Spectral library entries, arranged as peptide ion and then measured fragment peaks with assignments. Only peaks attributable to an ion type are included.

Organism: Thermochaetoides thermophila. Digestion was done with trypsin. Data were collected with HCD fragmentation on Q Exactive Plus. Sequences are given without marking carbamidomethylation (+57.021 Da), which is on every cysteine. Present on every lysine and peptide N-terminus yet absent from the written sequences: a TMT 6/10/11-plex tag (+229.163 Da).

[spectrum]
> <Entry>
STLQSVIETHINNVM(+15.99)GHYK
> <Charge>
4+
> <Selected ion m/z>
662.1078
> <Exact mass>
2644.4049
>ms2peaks
- MZ 110.0710 INT 0.616 immonium H
- MZ 230.1695 INT 0.237 cleaved tag
- MZ 239.1134 INT 0.150 int TH
- MZ 338.7013 INT 0.206 y3^2+
- MZ 376.2746 INT 0.624 y1
- MZ 418.2485 INT 0.218 b2
- MZ 486.5867 INT 0.132 y10^3+
- MZ 520.2701 INT 0.169 y11^3+
- MZ 531.3327 INT 0.567 b3
- MZ 539.3378 INT 0.872 y2
- MZ 572.3074 INT 0.177 y8-CH4SO^2+
- MZ 604.3064 INT 0.251 y8^2+
- MZ 646.1074 INT 0.496 p-CH4SO^4+
- MZ 646.3589 INT 0.421 p-CH4SO^4+ M+1
- MZ 654.3589 INT 0.169 b10-H2O^2+
- MZ 657.6052 INT 0.144 p-H2O^4+
- MZ 657.8545 INT 0.219 p-NH3^4+
- MZ 658.1036 INT 0.244 p-NH3^4+ M+1
- MZ 659.3908 INT 0.407 b4
- MZ 676.3962 INT 0.208 y3
- MZ 697.3788 INT 0.286 y10-CH4SO^2+
- MZ 728.4133 INT 0.628 b5-H2O
- MZ 729.3797 INT 0.207 y10^2+
- MZ 729.8794 INT 0.239 y10^2+ M+1
- MZ 733.4183 INT 0.493 y4
- MZ 746.4240 INT 1.000 b5
- MZ 747.9035 INT 0.233 y11-CH4SO^2+
- MZ 776.9301 INT 0.156 b12^2+
- MZ 779.9014 INT 0.265 y11^2+
- MZ 812.4237 INT 0.309 y12-CH4SO^2+
- MZ 816.4551 INT 0.404 y5-CH4SO
- MZ 827.4849 INT 0.154 b6-H2O
- MZ 833.9506 INT 0.478 b13^2+
- MZ 835.9161 INT 0.152 y12-NH3^2+
- MZ 844.4194 INT 0.275 y12^2+
- MZ 845.4949 INT 0.820 b6
- MZ 868.9657 INT 0.217 y13-CH4SO^2+
- MZ 869.4728 INT 0.317 y13-CH4SO^2+ M+1
- MZ 880.4507 INT 0.179 y5
- MZ 883.4876 INT 0.165 b14^2+
- MZ 900.9667 INT 0.244 y13^2+
- MZ 958.5754 INT 0.256 b7
- MZ 1087.6163 INT 0.340 b8
- MZ 1143.6084 INT 0.206 y8-CH4SO
- MZ 1188.6665 INT 0.271 b9
- MZ 1207.6072 INT 0.139 y8
Conf.: near certain

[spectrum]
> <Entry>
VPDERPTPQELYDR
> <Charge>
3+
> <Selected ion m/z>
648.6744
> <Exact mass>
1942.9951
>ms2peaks
- MZ 112.0866 INT 0.031 immonium R-NH3
- MZ 136.0753 INT 0.062 immonium Y
- MZ 158.0919 INT 0.032 y1-NH3
- MZ 175.1185 INT 0.337 y1
- MZ 230.1695 INT 0.248 cleaved tag
- MZ 273.1187 INT 0.035 y2-NH3
- MZ 286.1502 INT 0.057 int ER
- MZ 301.2425 INT 0.123 a1
- MZ 329.2375 INT 0.269 b1
- MZ 413.7338 INT 0.084 b5^2+
- MZ 460.7255 INT 0.075 y7^2+
- MZ 512.7827 INT 0.033 b7^2+
- MZ 541.3170 INT 0.632 b3
- MZ 566.2915 INT 0.064 y4
- MZ 625.3366 INT 0.033 b9^2+
- MZ 637.8275 INT 0.146 y10^2+
- MZ 670.3605 INT 0.073 b4
- MZ 689.8615 INT 0.127 b10^2+
- MZ 693.3418 INT 0.106 y11-H2O^2+
- MZ 695.3323 INT 0.034 y5
- MZ 702.3476 INT 1.000 y11^2+
- MZ 746.3987 INT 0.054 b11^2+
- MZ 808.3877 INT 0.221 y13^2+
- MZ 823.3954 INT 0.031 y6
- MZ 885.4443 INT 0.259 b13^2+
- MZ 920.4458 INT 0.193 y7
- MZ 1007.5301 INT 0.041 b7-NH3
- MZ 1118.5448 INT 0.237 y9
Conf.: very likely

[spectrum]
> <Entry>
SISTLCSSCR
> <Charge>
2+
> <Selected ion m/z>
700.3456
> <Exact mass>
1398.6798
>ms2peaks
- MZ 112.0863 INT 0.097 immonium R-NH3
- MZ 133.0429 INT 0.197 immonium C(cam)
- MZ 158.0917 INT 0.143 y1-NH3
- MZ 175.1182 INT 0.509 y1
- MZ 230.1695 INT 1.000 cleaved tag
- MZ 248.0690 INT 0.152 int CS
- MZ 289.2068 INT 0.207 a1
- MZ 317.2009 INT 0.646 b1
- MZ 318.1216 INT 0.483 y2-NH3
- MZ 402.2902 INT 0.252 a2
- MZ 405.1530 INT 0.231 y3-NH3
- MZ 430.2854 INT 0.363 b2
- MZ 492.1847 INT 0.143 y4-NH3
- MZ 509.2095 INT 0.200 y4
- MZ 517.3171 INT 0.315 b3
- MZ 590.3676 INT 0.081 a4
- MZ 600.3542 INT 0.153 b4-H2O
- MZ 618.3643 INT 0.627 b4
- MZ 652.2181 INT 0.230 y5-NH3
- MZ 669.2445 INT 0.223 y5
- MZ 691.3402 INT 0.809 p-H2O^2+
- MZ 703.4543 INT 0.123 a5
- MZ 713.4399 INT 0.093 b5-H2O
- MZ 731.4493 INT 0.766 b5
- MZ 782.3215 INT 0.216 y6
- MZ 863.4806 INT 0.221 a6
- MZ 883.3730 INT 0.297 y7
- MZ 891.4788 INT 0.509 b6
- MZ 960.4978 INT 0.106 b7-H2O
- MZ 970.4048 INT 0.960 y8
- MZ 978.5087 INT 0.395 b7
- MZ 1037.5530 INT 0.108 a8
- MZ 1047.5303 INT 0.143 b8-H2O
- MZ 1065.5431 INT 0.290 b8
- MZ 1083.4908 INT 0.558 y9
- MZ 1207.5535 INT 0.090 b9-H2O
Conf.: near certain